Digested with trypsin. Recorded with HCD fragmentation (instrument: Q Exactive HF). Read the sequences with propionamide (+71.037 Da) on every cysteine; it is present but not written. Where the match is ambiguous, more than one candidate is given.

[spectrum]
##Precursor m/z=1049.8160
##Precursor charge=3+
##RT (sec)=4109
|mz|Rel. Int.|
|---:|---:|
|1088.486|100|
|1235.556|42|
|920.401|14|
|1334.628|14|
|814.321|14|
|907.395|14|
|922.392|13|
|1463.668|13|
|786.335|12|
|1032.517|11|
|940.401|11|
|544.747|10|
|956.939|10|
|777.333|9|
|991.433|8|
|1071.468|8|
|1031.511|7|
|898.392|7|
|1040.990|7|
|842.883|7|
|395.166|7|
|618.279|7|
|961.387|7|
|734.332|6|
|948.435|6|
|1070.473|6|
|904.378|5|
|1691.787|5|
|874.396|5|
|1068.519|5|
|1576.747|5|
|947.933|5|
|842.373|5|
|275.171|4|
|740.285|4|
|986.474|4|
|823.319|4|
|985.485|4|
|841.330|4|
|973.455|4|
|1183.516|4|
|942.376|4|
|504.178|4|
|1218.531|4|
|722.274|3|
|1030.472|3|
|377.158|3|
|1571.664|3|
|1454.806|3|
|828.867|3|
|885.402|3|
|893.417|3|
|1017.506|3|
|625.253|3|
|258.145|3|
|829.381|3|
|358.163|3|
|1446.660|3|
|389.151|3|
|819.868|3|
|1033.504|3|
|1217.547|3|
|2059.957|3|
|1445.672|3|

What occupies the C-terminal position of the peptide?
K = lysine.

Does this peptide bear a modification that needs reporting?
Modifications to report: none.

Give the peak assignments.
y2-17: 258.15
y2: 275.17
internal DIE: 358.16
b3-18: 377.16
internal DCV: 389.15
b3: 395.17
internal DCVD: 504.18
y10^2: 544.75
y11^2: 618.28
b5: 625.25
b6-18: 722.27
y6: 734.33
b6: 740.29
b13-18^2: 777.33
b13^2: 786.34
b7-18: 823.32
b7: 841.33
b14^2: 842.88
b15-18^2: 898.39
b15^2: 907.40
y8: 920.40
b8-18: 922.39
b8: 940.40
b16-18^2: 947.93
b16-17^2: 948.44
b16^2: 956.94
y9: 991.43
b17^2: 1030.47
y10-18: 1070.47
y10-17: 1071.47
y10: 1088.49
b10: 1183.52
y11-18: 1217.55
y11-17: 1218.53
y11: 1235.56
y12: 1334.63
y25^2: 1445.67
y13-17: 1446.66
y13: 1463.67
b13: 1571.66
y14: 1576.75
y15: 1691.79
b17: 2059.96

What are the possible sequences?
EQHTEDTVKDCVDIEVFPAGENTEDQK
Match probability: 0.99

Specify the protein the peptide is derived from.
Leucine-rich repeat flightless-interacting protein 1 (LRRFIP1, Q32MZ4), residues 324 to 350.

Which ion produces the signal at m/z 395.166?
Ion b3 is the peak at m/z 395.166: the first 3 residues (EQH), charge 1+.

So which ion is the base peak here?
The ion y10 gives the peak at m/z 1088.486; it corresponds to the last 10 residues (PAGENTEDQK), charge 1+.